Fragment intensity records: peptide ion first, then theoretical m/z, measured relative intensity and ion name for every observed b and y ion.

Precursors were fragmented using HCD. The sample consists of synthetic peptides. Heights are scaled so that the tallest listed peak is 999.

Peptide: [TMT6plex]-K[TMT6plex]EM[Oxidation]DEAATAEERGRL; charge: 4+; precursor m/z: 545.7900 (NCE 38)
-----
251.166 ... 71 [y4++]
294.218 ... 36 [b1++]
315.688 ... 339 [y5++]
358.739 ... 71 [b2++]
489.770 ... 54 [b4++]
501.770 ... 999 [y9++]
537.289 ... 54 [y10++]
554.291 ... 36 [b5++]
589.810 ... 54 [b6++]
601.810 ... 71 [y11++]
625.329 ... 54 [b7++]
659.323 ... 18 [y12++]
675.852 ... 18 [b8++]
-----

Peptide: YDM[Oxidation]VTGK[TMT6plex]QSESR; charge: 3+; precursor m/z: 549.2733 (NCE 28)
-----
175.119 ... 10 [y1]
262.151 ... 60 [y2]
279.098 ... 100 [b2]
391.194 ... 20 [y3]
426.133 ... 220 [b3]
478.226 ... 50 [y4]
482.275 ... 30 [y6++]
510.785 ... 410 [y7++]
520.768 ... 30 [b7++]
525.201 ... 60 [b4]
561.309 ... 999 [y8++]
584.797 ... 10 [b8++]
606.284 ... 70 [y5]
610.843 ... 480 [y9++]
626.249 ... 20 [b5]
684.361 ... 350 [y10++]
741.875 ... 240 [y11++]
-----

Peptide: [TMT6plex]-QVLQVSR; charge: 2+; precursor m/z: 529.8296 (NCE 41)
-----
175.119 ... 999 [y1]
262.151 ... 100 [y2]
358.229 ... 559 [b1]
361.219 ... 50 [y3]
457.297 ... 759 [b2]
489.278 ... 90 [y4]
570.381 ... 659 [b3]
602.362 ... 190 [y5]
698.440 ... 649 [b4]
701.430 ... 260 [y6]
797.508 ... 110 [b5]
-----

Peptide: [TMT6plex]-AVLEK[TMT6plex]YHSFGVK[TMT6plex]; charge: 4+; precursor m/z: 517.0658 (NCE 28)
-----
301.207 ... 30 [b1]
340.221 ... 20 [y4++]
376.276 ... 340 [y1]
400.276 ... 70 [b2]
433.932 ... 220 [b7+++]
452.266 ... 50 [y6++]
462.943 ... 370 [b8+++]
475.287 ... 10 [y8+++]
475.344 ... 130 [y2]
500.334 ... 500 [b5++]
511.966 ... 50 [b9+++]
530.973 ... 140 [b10+++]
532.366 ... 629 [y3]
563.996 ... 20 [b11+++]
581.865 ... 999 [b6++]
642.402 ... 50 [b4]
650.395 ... 230 [b7++]
679.434 ... 340 [y4]
693.911 ... 50 [b8++]
712.427 ... 20 [y8++]
766.466 ... 340 [y5]
795.956 ... 20 [b10++]
903.525 ... 20 [y6]
-----

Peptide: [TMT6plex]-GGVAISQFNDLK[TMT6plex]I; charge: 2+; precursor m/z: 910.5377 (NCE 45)
-----
287.192 ... 140 [b1]
344.213 ... 460 [b2]
443.282 ... 779 [b3]
489.360 ... 280 [y2]
514.319 ... 999 [b4]
602.444 ... 210 [y3]
627.403 ... 290 [b5]
714.435 ... 160 [b6]
717.471 ... 40 [y4]
831.514 ... 20 [y5]
842.493 ... 100 [b7]
978.582 ... 20 [y6]
989.562 ... 20 [b8]
1218.632 ... 50 [b10]
-----

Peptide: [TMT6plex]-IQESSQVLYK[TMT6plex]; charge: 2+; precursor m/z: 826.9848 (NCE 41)
-----
343.254 ... 999 [b1]
376.276 ... 929 [y1]
471.313 ... 699 [b2]
539.339 ... 789 [y2]
600.355 ... 609 [b3]
652.423 ... 529 [y3]
687.387 ... 420 [b4]
751.492 ... 210 [y4]
774.419 ... 400 [b5]
879.550 ... 50 [y5]
902.478 ... 909 [b6]
966.582 ... 60 [y6]
1001.547 ... 440 [b7]
1053.614 ... 80 [y7]
1114.631 ... 150 [b8]
1182.657 ... 40 [y8]
1277.694 ... 30 [b9]
1310.715 ... 50 [y9]
-----

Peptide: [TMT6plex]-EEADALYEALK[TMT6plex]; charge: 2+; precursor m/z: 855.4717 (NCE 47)
-----
359.213 ... 420 [b1]
376.276 ... 340 [y1]
488.255 ... 380 [b2]
489.360 ... 90 [y2]
559.292 ... 110 [b3]
560.397 ... 90 [y3]
576.329 ... 30 [y8++]
674.319 ... 999 [b4]
689.440 ... 30 [y4]
745.357 ... 390 [b5]
852.503 ... 20 [y5]
858.441 ... 170 [b6]
1021.504 ... 30 [b7]
1150.547 ... 30 [b8]
-----

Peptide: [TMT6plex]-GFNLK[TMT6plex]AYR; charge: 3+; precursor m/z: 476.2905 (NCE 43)
-----
175.119 ... 999 [y1]
287.192 ... 240 [b1]
338.182 ... 120 [y2]
383.742 ... 50 [y4++]
409.219 ... 140 [y3]
434.260 ... 280 [b2]
440.284 ... 40 [y5++]
497.306 ... 50 [y6++]
509.826 ... 500 [b5++]
545.345 ... 140 [b6++]
548.303 ... 549 [b3]
570.840 ... 40 [y7++]
661.387 ... 120 [b4]
766.477 ... 20 [y4]
993.604 ... 10 [y6]
-----

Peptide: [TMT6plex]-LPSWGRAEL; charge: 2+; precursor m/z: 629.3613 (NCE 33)
-----
132.102 ... 20 [y1]
332.182 ... 10 [y3]
343.254 ... 999 [b1]
440.307 ... 10 [b2]
458.238 ... 40 [y8++]
463.774 ... 170 [b6++]
499.293 ... 30 [b7++]
527.339 ... 70 [b3]
545.304 ... 30 [y5]
563.814 ... 260 [b8++]
713.418 ... 140 [b4]
731.383 ... 30 [y6]
770.440 ... 40 [b5]
818.416 ... 40 [y7]
915.468 ... 969 [y8]
-----

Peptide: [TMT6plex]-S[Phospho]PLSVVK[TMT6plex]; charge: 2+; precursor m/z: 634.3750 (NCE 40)
-----
376.276 ... 999 [y1]
397.169 ... 949 [b1]
436.294 ... 30 [y6++]
475.344 ... 669 [y2]
574.413 ... 270 [y3]
607.305 ... 70 [b3]
661.445 ... 539 [y4]
774.529 ... 140 [y5]
871.581 ... 869 [y6]
-----

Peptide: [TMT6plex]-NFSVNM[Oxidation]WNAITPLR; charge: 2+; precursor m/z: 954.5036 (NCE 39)
-----
175.119 ... 581 [y1]
344.213 ... 999 [b1]
385.256 ... 509 [y3]
486.303 ... 218 [y4]
491.282 ... 490 [b2]
578.314 ... 690 [b3]
599.388 ... 73 [y5]
670.425 ... 127 [y6]
677.382 ... 381 [b4]
784.468 ... 145 [y7]
791.425 ... 436 [b5]
938.460 ... 73 [b6]
970.547 ... 145 [y8]
-----

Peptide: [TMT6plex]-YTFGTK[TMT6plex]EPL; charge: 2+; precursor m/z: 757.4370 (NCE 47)
-----
132.102 ... 50 [y1]
229.155 ... 230 [y2]
393.234 ... 999 [b1]
494.281 ... 559 [b2]
578.842 ... 20 [b6++]
641.350 ... 190 [b3]
698.371 ... 240 [b4]
715.455 ... 40 [y4]
799.419 ... 130 [b5]
873.524 ... 40 [y6]
1121.640 ... 10 [y8]
-----